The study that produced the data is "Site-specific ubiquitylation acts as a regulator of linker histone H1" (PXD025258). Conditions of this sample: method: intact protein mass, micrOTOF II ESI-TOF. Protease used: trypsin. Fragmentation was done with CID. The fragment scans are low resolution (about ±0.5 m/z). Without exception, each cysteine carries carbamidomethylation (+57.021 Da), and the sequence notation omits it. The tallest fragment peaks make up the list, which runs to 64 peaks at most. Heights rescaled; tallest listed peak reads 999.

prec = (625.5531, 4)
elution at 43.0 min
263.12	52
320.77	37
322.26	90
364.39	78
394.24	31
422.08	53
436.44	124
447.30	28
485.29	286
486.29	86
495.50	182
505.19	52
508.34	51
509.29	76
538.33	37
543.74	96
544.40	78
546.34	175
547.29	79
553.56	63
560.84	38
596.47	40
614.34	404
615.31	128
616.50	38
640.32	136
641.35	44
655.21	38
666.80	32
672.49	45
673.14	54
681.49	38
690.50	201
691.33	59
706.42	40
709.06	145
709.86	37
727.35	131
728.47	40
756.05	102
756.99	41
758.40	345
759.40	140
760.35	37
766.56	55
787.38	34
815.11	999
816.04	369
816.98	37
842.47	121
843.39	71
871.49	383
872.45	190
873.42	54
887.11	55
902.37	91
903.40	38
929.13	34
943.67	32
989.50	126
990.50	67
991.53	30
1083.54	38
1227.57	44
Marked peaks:
y2+ +FR 322.26
y3+ +Y 485.29
y4+ +E 614.34
y5+ +I 727.35
y6+ +D 842.47
y7+ +F 989.50
y7++ 495.50
y8++ +M 560.84
y11++ +PQA 709.06
y12++ +D 766.56
y13++ +P 815.11
y15++ +DL 929.13
b5+ 546.34
b7+ +PD 758.40
b8++ +L 436.44
b10+ +PD 1083.54
b13++ +PQA 690.50
b14++ +M 756.05
b16++ +FD 887.11
b17++ +I 943.67
b8+ or y14++ 871.49
y3+ iso1 486.29
b5+ iso1 547.29
y4+ iso1 615.31
y5+ iso1 728.47
b7+ iso1 759.40
y6+ iso1 843.39
y7+ iso1 990.50
First choice: LAVDFPDLPDPQAMFDIEYFR [firm]
Modifications: none
Chemical formula: C117H167N25O34S
Matched intensity: 67%
Bonds covered: 13 of 20
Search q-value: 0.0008
Neutral mass: 2498.183 Da